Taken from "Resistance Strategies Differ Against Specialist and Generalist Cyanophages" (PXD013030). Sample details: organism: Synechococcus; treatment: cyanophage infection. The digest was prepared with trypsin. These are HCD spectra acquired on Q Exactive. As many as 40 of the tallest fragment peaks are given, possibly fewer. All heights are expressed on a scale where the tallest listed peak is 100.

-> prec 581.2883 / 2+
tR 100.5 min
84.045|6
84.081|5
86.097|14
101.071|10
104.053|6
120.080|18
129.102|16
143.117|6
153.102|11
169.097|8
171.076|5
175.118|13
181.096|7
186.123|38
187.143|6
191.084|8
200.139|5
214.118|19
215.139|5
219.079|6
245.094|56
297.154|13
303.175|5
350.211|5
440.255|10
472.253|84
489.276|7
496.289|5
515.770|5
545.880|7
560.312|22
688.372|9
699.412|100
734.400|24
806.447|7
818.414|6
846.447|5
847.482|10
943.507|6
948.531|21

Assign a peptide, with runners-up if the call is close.
MSPM[+15.9949]PISVQR (99%)

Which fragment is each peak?
- Q-NH3 immonium, 84.045
- L/I immonium, 86.097
- Q immonium, 101.071
- M immonium, 104.053
- y1, 175.118
- a2, 191.084
- b2, 219.079
- int. PM[+15.9949], 245.094
- y2, 303.175
- y6++, 350.211
- y8-CH4SO++, 440.255
- y8++, 472.253
- y4, 489.276
- y9++, 515.770
- y6, 699.412
- y7, 846.447
- y8, 943.507

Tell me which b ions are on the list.
b2.

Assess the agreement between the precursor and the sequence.
The calculated m/z is 581.2914, so the error is -5.3 ppm.

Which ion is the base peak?
m/z 699.412 = y6; the last 6 residues (PISVQR), charge 1+.